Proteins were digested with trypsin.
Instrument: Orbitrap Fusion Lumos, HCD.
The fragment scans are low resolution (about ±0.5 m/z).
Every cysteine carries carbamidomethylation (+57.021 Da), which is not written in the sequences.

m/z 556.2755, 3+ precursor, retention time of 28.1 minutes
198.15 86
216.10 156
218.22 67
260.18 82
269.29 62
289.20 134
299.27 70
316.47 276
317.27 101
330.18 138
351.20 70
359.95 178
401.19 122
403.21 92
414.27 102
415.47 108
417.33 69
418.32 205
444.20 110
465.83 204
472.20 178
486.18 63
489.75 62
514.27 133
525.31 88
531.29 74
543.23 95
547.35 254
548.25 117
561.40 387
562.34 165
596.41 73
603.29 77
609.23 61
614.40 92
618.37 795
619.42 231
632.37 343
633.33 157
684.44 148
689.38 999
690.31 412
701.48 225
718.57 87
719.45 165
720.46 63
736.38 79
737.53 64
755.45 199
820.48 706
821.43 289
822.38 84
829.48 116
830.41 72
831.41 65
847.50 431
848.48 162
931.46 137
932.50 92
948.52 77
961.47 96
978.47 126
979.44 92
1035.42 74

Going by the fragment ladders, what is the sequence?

The precursor ion at m/z 556.2755 carries charge 3+, so its neutral mass is 1665.805 Da.

y-ion series, C-terminus onward, starting at 19.018 (water plus a proton):
y2 218.22: +199.20 = possibly A + K/Q (order not shown)
y3 289.20: +70.98 = A
y4 418.32: +129.12 = E
y5 547.35: +129.03 = E
y6 618.37: +71.02 = A
y7 689.38: +71.01 = A
y8 820.48: +131.10 = M
y9 948.52: +128.04 = K/Q
y10 1035.42: +86.90 = S
Spacing between the final y ion and MH+: 631.39 = residues left unassigned

b ions read from the N-terminal end; the starting point is a proton (1.007):
b2 216.10: +215.09 = possibly K/Q + S, or N + T (order not shown)
b4 414.27: +198.17 = possibly P + T, or V + V (order not shown)
b5 561.40: +147.13 = F
b6 632.37: +70.97 = A
b7 719.45: +87.08 = S
b8 847.50: +128.05 = K/Q
b9 978.47: +130.97 = M

What the steps support is [215.09 Da][198.17 Da]FAS(K/Q)MAAEEA[199.20 Da]; they leave the rest open.

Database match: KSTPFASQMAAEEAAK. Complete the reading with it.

- KS: calculated 215.127, observed 215.09
- TP: calculated 198.100, observed 198.17
- AK: calculated 199.132, observed 199.20
Peptide mass: 1665.803 Da (calculated).

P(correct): 0.99
Matched peaks: y7 (689.38), y6 (618.37), y8 (820.48), b8 (847.50), y7 isotope (690.31), b5 (561.40), b6 (632.37), y8 isotope (821.43), y5 (547.35), y6 isotope (619.42), b7-H2O (701.48), y4 (418.32), y9-H2O++ (465.83), b7 (719.45), b5 isotope (562.34), b8 isotope (848.48), b6 isotope (633.33), b2 (216.10), y9-NH3 (931.46), y3 (289.20), b9 (978.47), y5 isotope (548.25), b8-H2O (829.48), b8-H2O++ (415.47), b4 (414.27), y9-NH3 isotope (932.50), b9 isotope (979.44), b6-H2O (614.40), b10++ (525.31), b2-H2O (198.15), y9 (948.52), y10 (1035.42), b8-H2O isotope (830.41), b3-H2O (299.27), y2 (218.22), b7 isotope (720.46), b9++ (489.75)